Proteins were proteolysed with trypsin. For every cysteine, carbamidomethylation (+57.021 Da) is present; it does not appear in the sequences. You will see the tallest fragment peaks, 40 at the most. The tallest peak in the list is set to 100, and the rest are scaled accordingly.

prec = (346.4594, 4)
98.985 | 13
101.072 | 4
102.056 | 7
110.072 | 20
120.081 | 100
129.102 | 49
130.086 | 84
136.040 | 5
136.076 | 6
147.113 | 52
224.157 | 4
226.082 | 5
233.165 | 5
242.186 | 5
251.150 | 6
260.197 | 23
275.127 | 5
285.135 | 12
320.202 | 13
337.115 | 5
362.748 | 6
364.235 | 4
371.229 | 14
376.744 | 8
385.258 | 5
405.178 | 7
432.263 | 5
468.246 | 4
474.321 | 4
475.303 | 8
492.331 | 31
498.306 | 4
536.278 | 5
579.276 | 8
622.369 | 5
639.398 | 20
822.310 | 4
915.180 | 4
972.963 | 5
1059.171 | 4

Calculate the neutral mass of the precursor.
The calculation (m/z − 1.00728) × 4 returns 1381.808 Da.

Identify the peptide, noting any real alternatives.
KLIHFLQNELK, firm

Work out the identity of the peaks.
101.072 imm(Q), 102.056 imm(E), 110.072 imm(H), 120.081 imm(F), 129.102 y1-H2O, 130.086 y1-NH3, 147.113 y1, 242.186 b2, 251.150 internal-IH, 260.197 y2, 285.135 internal-HF, 320.202 b5^2, 364.235 internal-LIH, 371.229 y3-H2O, 376.744 b6^2, 432.263 b7-NH3^2, 474.321 b4-H2O, 475.303 b4-NH3, 492.331 b4, 622.369 b5-NH3, 639.398 b5

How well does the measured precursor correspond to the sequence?
Taking 346.4593 as the calculated m/z, the error equals +0.2 ppm.

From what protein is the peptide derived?
Isocitrate dehydrogenase [NADP] (icd, P56063, Helicobacter pylori), residues 183 to 193.

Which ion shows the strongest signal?
Peak at m/z 120.081, assigned imm(F): the immonium ion of phenylalanine.

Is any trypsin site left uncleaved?
Number missed: 1, directly after K1.